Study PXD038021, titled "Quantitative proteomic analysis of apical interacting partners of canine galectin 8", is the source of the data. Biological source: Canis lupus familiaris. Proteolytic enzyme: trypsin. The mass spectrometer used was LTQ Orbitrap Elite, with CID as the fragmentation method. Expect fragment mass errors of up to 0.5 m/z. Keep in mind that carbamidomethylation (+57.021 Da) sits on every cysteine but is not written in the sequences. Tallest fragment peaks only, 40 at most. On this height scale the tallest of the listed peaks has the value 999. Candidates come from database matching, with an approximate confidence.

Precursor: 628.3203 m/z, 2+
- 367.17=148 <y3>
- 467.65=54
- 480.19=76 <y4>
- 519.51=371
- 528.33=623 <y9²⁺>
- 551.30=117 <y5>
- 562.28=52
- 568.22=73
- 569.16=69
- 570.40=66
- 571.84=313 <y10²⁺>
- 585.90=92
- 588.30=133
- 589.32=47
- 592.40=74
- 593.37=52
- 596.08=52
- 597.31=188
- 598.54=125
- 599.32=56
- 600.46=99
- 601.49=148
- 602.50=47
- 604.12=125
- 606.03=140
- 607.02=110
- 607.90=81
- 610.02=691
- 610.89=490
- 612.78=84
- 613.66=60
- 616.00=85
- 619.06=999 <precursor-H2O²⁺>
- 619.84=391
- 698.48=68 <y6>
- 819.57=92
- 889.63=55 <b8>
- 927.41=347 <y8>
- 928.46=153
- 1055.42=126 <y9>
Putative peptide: LSQDNFALGYK (firm, 99%)
Modified residues: none
Protein match: Non-selective voltage-gated ion channel VDAC3 (A0A8C0NNP8)
Protein positions: 167-177
Residues the ladder does not order: D4-N5, G9-K11